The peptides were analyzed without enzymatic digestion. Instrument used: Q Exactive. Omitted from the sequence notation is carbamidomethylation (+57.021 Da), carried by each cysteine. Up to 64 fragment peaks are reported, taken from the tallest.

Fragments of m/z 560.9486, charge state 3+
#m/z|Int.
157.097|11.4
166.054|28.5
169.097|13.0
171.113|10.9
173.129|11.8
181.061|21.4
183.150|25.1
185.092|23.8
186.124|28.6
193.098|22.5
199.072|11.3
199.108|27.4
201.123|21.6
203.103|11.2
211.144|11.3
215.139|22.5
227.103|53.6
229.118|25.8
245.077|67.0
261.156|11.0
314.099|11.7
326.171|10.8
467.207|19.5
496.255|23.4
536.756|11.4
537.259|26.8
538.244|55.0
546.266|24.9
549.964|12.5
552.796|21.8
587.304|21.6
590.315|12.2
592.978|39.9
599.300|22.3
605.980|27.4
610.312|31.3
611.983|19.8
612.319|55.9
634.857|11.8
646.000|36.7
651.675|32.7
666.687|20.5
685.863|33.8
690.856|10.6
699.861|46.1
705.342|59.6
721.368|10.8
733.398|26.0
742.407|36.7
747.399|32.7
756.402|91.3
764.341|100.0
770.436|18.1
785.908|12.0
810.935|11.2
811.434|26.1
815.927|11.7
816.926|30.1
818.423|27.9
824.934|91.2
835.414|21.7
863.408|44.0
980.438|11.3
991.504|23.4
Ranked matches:
#1 RYM[Oxidation]APEVLDESLNK - 99%
Molecular formula: C72H117N19O25S | Mass error: +3.0 ppm | Explained intensity: 24% | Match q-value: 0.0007 | From protein: Bone morphogenetic protein receptor type-1A (Bmpr1a, P36895) | Position in protein: 406-419 | Species: Mus musculus | Measured neutral mass: 1679.824 Da
Ions assigned: 261.156 y2 | 590.315 y5 | 705.342 y6 | 818.423 y7 | 467.207 b3 | 538.244 b4 | 764.341 b6 | 863.408 b7 | 546.266 b9 2+ | 599.300 y11-NH3 2+ | 537.259 b9-H2O 2+ | 835.414 a7 | 326.171 PEV internal